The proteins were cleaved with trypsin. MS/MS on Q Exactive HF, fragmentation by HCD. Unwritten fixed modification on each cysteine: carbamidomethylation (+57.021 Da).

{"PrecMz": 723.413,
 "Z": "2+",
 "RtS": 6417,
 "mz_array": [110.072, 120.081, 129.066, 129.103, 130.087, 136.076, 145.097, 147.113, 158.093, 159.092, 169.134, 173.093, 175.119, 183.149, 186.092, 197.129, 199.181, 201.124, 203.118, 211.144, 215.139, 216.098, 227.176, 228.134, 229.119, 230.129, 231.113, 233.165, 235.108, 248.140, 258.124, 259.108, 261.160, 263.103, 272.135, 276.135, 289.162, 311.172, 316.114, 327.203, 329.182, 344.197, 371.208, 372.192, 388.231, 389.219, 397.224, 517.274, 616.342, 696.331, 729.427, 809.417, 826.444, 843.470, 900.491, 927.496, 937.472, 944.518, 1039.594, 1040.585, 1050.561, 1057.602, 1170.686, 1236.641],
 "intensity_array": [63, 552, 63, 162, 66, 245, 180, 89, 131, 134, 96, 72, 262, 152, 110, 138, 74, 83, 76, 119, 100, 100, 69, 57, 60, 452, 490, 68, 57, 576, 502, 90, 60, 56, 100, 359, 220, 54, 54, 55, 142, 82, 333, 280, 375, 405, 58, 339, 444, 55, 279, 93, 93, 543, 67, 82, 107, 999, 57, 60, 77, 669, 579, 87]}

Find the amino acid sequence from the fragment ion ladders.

Converting the precursor at m/z 723.413 (2+) to neutral mass gives 1444.811 Da.

Stepping through the y ions from the C-terminus, beginning from water plus a proton (19.018):
y1 175.119: +156.101 = R
y ion 289.162: +114.043 = possibly N, or G + G
y ion 388.231: +99.069 = V
y ion 517.274: +129.043 = E
y ion 616.342: +99.068 = V
y ion 729.427: +113.085 = L/I
y ion 843.470: +114.043 = N
y ion 944.518: +101.048 = T
y ion 1057.602: +113.084 = L/I
y ion 1170.686: +113.084 = L/I
Remainder from the last y ion to MH+: 275.13 = a gap (could be F + Q, or K + M(+15.99), in either order)

Starting from a proton (1.007), the b series reads from the N-terminus:
b2 276.135: +275.128 = a gap (could be F + Q, or K + M(+15.99), in either order)
b3 389.219: +113.084 = L/I

Putting the steps together: (275.128 Da)LLTNLVEV(114.043 Da)R. This is not a full sequence. Leu and Ile weigh the same, so both are written L.

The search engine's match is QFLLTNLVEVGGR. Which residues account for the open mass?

QF accounts for the 275.128 gap (calc. 275.127).
GG accounts for the 114.043 gap (calc. 114.043).
Total: 1444.804 Da calculated, 1444.811 Da from the precursor.

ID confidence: 99%
Labelled peaks: 944.518 y9, 1057.602 y10, 1170.686 y11, 248.140 a2, 120.081 F immonium, 843.470 y8, 258.124 b2-H2O, 616.342 y6, 389.219 b3, 388.231 y4, 276.135 b2, 517.274 y5, 371.208 b3-H2O, 372.192 b3-NH3, 729.427 y7, 175.119 y1, 289.162 y3, 329.182 int(LTN), 197.129 int(LT-H2O), 158.093 y1-NH3, 272.135 y3-NH3, 216.098 int(TN), 215.139 int(LT), 826.444 y8-NH3, 259.108 b2-NH3, 201.124 int(VE-CO), 927.496 y9-NH3, 199.181 int(LL-CO), 227.176 int(LL), 233.165 int(FL-CO), 261.160 int(FL), 229.119 int(VE), 1040.585 b9-H2O, 1039.594 y10-H2O, 228.134 int(NL), 327.203 int(NLV), 311.172 int(LTN-H2O)